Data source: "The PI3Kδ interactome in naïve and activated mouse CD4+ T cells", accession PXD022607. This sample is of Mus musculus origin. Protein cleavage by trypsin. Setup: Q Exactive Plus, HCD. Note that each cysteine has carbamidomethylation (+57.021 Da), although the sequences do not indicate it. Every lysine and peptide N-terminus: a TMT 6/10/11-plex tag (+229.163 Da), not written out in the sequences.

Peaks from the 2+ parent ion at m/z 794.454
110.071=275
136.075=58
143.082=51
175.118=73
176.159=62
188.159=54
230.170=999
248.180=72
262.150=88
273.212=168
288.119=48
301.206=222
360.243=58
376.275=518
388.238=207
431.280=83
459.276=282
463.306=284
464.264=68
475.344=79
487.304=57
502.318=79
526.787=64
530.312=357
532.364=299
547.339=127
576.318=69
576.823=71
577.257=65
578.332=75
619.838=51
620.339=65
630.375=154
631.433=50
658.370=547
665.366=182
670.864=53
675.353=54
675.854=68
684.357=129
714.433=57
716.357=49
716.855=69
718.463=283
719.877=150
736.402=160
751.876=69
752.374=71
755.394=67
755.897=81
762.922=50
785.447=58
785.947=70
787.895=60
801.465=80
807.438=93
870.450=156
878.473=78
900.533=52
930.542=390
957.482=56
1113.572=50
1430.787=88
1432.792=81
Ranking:
1. ASAAQPDSVGVK: 99%
PTMs: only the fixed ones; Molecular formula: C63[13C]8H120N16[15N]2O22; Calculated monoisotopic mass: 1586.9034 Da; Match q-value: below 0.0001; Protein: E3 ubiquitin/ISG15 ligase TRIM25 (Trim25, Q61510); Species: Mus musculus; Observed mass: 1586.893 Da
Fragment assignments: 143.082 = internal AA | 230.170 = whole tag | 273.212 = a1+ | 301.206 = b1+ | 360.243 = a2+ | 376.275 = y1+ | 388.238 = b2+ | 431.280 = a3+ | 459.276 = b3+ | 475.344 = y2+ | 502.318 = a4+ | 530.312 = b4+ | 532.364 = y3+ | 630.375 = a5+ | 631.433 = y4+ | 658.370 = b5+ | 718.463 = y5+ | 785.447 = precursor-H2O++ | 785.947 = precursor-NH3++ | 870.450 = b7+ | 930.542 = y7+ | 957.482 = b8+ | 1113.572 = b10+